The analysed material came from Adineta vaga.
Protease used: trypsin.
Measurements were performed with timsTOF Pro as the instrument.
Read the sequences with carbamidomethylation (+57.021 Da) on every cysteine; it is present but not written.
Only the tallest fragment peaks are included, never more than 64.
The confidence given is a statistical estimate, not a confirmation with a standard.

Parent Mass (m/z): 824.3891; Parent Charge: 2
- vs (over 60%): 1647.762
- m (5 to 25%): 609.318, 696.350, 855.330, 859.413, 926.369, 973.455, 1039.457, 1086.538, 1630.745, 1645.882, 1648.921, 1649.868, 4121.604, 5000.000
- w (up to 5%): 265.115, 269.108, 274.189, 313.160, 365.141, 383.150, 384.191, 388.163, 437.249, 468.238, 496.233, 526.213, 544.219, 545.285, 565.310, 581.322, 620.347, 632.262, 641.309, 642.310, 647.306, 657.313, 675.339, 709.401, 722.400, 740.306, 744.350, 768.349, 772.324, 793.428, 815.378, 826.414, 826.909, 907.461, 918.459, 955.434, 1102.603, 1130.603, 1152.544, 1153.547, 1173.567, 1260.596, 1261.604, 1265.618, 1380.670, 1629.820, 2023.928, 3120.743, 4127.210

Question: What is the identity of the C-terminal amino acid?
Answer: It is arginine (R).

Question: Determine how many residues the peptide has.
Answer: 13 residues in total.

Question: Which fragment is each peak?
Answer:
y5 740.306
y6 855.330
y7 926.369
y8 1039.457
y9 1152.544
y10 1265.618
b2 269.108
b3 383.150
b4 496.233
b5 609.318
b6 722.400
b7 793.428
b3-H2O 365.141
a4 468.238
a5 581.322
precursor-H2O^2+ 815.378
precursor 1647.762
y9 isotope 1153.547

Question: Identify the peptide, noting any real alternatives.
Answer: HMNLILADCEEFR (almost certain)

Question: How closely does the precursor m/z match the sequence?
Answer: A theoretical m/z of 824.3845 puts the error at +5.5 ppm.

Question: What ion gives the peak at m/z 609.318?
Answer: The peak at m/z 609.318 is assigned to b5, which represents the first 5 residues (HMNLI), charge 1+.

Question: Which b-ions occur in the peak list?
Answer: b2, b3, b4, b5, b6 and b7.